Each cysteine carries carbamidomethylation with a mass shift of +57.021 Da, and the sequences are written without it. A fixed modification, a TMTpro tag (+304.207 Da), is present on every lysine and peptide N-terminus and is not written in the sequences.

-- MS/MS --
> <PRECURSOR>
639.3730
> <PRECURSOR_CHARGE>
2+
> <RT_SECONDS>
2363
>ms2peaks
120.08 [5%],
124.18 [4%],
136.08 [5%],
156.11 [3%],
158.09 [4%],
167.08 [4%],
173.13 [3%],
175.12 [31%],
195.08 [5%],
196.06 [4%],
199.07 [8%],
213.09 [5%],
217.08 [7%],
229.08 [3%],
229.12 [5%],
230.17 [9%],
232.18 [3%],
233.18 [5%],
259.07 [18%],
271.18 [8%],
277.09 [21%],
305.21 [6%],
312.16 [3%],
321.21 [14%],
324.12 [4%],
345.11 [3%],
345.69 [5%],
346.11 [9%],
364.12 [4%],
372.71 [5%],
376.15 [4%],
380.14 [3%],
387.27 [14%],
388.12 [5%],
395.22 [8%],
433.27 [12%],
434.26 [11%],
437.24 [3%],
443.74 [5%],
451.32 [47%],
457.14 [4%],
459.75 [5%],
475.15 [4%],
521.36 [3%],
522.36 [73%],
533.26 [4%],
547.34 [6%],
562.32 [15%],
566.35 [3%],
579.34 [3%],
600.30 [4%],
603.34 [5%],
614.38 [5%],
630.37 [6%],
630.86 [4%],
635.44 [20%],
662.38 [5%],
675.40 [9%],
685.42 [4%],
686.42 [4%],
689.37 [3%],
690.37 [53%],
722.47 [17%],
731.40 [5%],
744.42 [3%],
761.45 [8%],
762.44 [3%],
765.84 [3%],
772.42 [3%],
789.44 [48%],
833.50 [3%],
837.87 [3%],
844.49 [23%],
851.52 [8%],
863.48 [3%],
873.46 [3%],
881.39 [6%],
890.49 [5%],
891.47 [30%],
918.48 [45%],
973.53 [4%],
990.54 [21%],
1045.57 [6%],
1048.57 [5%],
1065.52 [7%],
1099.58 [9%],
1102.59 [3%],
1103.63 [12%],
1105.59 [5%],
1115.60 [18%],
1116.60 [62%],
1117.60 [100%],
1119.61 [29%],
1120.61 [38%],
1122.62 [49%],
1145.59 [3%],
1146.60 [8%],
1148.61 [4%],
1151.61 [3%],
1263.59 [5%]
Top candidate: ELQSEVIR
Chance of being right: 0.99
Theoretical neutral mass: 1276.7312 Da; Error: +0.2 ppm; Intensity explained: 18%; Cleavages seen: 7 of 7; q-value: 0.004; Protein: Intermembrane lipid transfer protein VPS13A (Vps13a, Q5H8C4); Protein positions: 2831-2838; Taxon: Mus musculus; Residues whose order the peaks leave open: none
Peaks accounted for: y1-NH3 158.09, y1 175.12, y2-NH3 271.18, cleaved tag 305.21, y3 387.27, b1 434.26, b2 547.34, y5 603.34, parent-H2O^2 630.37, parent-NH3^2 630.86, b3 675.40, y6 731.40, b4-H2O 744.42, b4 762.44, y7 844.49, a5 863.48, b5-H2O 873.46, b5 891.47, b6 990.54, b7 1103.63

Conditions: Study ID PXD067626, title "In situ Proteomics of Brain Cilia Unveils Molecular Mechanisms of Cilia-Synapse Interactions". The sample is from Mus musculus. The proteins were cleaved with trypsin. Spectra were acquired by HCD fragmentation.